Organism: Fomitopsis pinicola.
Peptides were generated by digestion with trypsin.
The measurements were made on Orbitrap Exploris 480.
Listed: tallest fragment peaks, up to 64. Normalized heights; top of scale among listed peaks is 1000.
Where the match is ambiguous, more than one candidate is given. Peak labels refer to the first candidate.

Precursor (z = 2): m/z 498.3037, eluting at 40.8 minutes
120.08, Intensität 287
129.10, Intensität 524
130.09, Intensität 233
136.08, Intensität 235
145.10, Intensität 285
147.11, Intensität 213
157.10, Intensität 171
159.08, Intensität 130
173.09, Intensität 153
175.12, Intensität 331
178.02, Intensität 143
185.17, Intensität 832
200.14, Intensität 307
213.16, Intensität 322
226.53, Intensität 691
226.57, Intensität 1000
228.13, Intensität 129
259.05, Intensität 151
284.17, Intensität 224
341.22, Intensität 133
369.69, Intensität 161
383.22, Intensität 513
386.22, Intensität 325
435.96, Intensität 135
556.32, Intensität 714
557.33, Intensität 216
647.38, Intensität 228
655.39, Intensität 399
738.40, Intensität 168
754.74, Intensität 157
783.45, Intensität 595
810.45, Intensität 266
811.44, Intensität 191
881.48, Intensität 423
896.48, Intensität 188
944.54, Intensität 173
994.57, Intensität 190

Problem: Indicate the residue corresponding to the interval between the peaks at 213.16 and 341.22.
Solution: The interval measures 128.06 and matches glutamine (Q), residue mass 128.06.

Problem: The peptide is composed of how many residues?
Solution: It has 9 residues.

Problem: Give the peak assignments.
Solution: 175.12 is y1 +R, 386.22 is y3 +PN, 556.32 is y5 +GL, 655.39 is y6 +V, 783.45 is y7 +Q, 213.16 is b2 +LV, 341.22 is b3 +Q, 185.17 is a2

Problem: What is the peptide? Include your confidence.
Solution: LVQVGLPNR
Reliability: secure, 99%